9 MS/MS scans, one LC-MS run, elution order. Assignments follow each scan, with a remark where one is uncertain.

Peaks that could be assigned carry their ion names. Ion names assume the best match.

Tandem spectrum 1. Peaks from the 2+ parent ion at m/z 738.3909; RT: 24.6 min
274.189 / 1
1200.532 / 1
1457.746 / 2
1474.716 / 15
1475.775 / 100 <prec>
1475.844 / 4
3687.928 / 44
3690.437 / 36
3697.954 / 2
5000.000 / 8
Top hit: LRENVSAFQNAAR
P(correct): 0.60
Alternative assignments: other [0.40]

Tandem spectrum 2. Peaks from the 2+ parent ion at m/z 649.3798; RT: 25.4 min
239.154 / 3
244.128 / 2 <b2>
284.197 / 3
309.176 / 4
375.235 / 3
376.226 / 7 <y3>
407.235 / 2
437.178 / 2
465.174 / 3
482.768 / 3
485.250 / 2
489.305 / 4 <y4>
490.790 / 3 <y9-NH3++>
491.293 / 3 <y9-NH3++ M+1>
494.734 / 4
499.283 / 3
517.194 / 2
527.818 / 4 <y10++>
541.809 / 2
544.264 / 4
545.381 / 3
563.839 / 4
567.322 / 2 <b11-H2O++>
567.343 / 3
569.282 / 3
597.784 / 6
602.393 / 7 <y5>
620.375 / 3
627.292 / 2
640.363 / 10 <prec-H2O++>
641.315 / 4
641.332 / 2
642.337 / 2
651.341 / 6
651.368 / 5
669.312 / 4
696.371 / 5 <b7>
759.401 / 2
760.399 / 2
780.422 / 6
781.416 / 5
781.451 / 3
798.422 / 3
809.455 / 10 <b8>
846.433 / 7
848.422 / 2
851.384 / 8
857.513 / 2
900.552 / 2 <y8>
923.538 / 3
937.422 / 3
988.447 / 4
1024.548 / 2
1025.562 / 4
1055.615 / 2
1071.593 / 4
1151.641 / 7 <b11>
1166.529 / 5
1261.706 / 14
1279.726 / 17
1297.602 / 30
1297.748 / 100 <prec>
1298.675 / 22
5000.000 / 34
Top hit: KDGPGQIILTQK
P(correct): 0.90
Alternative assignments: -
PTMs: none
Molecular formula: C57H100N16O18
Error: +3.8 ppm
Bond coverage: 6 of 11

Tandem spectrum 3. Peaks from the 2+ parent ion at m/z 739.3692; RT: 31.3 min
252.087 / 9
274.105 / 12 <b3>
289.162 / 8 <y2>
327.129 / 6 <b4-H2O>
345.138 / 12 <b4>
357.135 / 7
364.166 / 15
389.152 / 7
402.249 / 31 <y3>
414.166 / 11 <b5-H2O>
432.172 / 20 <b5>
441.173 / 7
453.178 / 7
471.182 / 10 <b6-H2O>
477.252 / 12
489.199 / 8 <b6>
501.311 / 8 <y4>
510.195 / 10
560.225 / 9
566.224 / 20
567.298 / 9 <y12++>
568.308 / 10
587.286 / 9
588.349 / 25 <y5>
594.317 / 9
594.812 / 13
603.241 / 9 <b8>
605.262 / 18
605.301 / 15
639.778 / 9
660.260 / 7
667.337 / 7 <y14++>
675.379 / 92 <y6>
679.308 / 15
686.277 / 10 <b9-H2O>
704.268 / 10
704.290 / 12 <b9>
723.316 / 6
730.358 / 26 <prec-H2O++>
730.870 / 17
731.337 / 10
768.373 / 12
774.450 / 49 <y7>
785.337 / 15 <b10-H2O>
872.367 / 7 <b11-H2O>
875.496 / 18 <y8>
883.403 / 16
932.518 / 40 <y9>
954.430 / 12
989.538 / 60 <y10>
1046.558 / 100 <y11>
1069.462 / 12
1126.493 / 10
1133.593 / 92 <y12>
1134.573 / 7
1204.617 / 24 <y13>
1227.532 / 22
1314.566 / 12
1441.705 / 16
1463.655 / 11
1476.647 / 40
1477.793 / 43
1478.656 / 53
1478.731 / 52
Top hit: GSEASGGGTVSSVLNR
P(correct): 0.99
Alternative assignments: -
PTMs: none
Molecular formula: C58H100N20O25
Error: +4.7 ppm
Bond coverage: 13 of 15
Likely co-fragmented peptide: C[Carbamidomethyl]EVNGQILDSC[Carbamidomethyl]GK, charge 2, m/z 740.33; its peaks: y3 364.17, b3 389.15, y5 566.22, y6 679.31

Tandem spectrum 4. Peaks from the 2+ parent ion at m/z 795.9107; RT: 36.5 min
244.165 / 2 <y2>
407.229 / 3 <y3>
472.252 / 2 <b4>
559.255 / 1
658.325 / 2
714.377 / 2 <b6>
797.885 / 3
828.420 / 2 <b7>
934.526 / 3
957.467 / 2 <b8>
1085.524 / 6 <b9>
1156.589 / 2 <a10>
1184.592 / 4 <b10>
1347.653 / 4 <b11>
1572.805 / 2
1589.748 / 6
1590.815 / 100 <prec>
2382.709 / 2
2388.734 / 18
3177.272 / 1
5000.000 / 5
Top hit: SRIDELNEQVYPK
P(correct): 0.90
Alternative assignments: -
PTMs: none
Molecular formula: C69H111N19O24
Error: +1.2 ppm
Bond coverage: 7 of 12

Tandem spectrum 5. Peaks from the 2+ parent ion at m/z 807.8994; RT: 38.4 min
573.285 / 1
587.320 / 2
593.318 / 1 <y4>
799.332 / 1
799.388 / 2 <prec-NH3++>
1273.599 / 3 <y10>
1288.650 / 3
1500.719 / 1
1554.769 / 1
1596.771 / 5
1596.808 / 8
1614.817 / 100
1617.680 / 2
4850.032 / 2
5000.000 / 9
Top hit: LLDEHEIGDDFRR
P(correct): 0.60
Alternative assignments: other [0.40]

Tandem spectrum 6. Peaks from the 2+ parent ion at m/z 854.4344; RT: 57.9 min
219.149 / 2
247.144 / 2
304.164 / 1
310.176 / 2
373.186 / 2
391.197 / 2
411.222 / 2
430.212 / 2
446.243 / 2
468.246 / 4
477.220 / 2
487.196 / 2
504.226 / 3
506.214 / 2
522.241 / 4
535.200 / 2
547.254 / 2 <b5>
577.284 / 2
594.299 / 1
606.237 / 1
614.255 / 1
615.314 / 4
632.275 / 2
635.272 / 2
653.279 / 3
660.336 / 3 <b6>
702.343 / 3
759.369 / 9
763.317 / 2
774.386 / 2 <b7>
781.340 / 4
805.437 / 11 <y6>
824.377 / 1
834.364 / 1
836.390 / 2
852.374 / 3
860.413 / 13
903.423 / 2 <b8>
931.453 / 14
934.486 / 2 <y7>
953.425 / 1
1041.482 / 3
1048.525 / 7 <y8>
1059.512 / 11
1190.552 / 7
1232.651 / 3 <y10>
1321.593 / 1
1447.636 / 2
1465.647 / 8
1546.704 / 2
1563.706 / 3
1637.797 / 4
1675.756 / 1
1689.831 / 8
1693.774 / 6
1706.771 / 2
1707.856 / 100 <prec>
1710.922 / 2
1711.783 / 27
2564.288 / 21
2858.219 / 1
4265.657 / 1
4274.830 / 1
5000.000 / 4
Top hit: KMTDAINEPILFC[Carbamidomethyl]R
P(correct): 0.90
Alternative assignments: -
PTMs: carbamidomethylation on C13
Molecular formula: C74H122N20O22S2
Error: +3.4 ppm
Bond coverage: 5 of 13

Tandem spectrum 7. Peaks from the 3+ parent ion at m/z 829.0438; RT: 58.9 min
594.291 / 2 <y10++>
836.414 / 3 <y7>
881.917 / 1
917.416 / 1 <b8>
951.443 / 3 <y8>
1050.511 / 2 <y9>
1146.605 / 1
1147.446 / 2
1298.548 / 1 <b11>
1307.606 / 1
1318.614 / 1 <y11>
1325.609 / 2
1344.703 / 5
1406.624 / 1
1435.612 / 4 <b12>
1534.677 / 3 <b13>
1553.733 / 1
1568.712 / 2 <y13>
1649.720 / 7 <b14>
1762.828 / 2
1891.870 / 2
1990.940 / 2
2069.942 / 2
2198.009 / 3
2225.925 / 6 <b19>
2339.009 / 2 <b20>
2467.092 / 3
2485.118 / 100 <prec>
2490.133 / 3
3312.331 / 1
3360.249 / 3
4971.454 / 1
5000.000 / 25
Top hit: RADMQSIDSYMHVDPYSNDIK
P(correct): 0.90
Alternative assignments: -
PTMs: none
Molecular formula: C105H161N29O37S2
Error: +1.9 ppm
Bond coverage: 8 of 20

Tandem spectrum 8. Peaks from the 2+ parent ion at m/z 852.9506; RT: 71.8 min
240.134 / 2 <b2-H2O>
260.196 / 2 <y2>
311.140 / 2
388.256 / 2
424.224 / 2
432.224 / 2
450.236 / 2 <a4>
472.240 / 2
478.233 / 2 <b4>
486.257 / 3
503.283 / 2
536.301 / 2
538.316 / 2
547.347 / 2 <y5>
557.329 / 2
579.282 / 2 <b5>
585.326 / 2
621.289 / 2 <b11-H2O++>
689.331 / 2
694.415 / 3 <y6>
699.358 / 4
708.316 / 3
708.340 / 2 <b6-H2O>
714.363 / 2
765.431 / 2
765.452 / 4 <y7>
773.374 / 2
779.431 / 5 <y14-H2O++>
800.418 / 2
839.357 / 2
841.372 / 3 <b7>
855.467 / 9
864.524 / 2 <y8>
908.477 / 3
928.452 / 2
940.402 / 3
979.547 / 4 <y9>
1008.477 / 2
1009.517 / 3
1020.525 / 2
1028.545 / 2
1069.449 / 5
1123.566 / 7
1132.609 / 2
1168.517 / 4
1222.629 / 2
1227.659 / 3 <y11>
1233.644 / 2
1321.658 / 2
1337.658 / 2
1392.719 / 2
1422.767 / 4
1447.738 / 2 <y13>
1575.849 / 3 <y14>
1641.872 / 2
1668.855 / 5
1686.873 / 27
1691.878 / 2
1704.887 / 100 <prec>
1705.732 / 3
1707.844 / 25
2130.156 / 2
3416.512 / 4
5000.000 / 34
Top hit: EKGYTFDVAFTSVLK
P(correct): 0.90
Alternative assignments: -
PTMs: none
Molecular formula: C80H121N17O24
Error: +5.6 ppm
Bond coverage: 10 of 14

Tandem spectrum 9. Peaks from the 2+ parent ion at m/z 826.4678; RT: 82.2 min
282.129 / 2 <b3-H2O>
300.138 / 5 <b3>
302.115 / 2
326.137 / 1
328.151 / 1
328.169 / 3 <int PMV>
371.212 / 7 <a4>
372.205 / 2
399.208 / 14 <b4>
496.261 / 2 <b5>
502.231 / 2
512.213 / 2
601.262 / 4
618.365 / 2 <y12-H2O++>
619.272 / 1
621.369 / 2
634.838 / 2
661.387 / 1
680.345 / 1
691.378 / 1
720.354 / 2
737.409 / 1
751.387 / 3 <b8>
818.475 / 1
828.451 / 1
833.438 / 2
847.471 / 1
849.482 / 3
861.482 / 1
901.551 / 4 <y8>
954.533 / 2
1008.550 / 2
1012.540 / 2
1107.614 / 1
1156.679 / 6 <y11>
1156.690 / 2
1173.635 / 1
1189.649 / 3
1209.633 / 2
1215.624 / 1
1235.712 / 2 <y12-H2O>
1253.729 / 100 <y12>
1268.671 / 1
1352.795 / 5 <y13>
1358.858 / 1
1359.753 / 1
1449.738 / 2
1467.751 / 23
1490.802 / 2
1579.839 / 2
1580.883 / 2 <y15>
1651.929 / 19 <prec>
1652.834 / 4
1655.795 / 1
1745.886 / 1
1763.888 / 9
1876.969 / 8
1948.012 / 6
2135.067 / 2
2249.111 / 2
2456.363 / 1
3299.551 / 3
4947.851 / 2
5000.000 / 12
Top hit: APMVPPGTPVINALFK
P(correct): 0.90
Alternative assignments: -
PTMs: none
Molecular formula: C78H126N18O19S
Error: +2.6 ppm
Bond coverage: 5 of 15

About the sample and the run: Organism(s): Adineta vaga. Protease for the digest: trypsin. What were the spectra measured on? timsTOF Pro.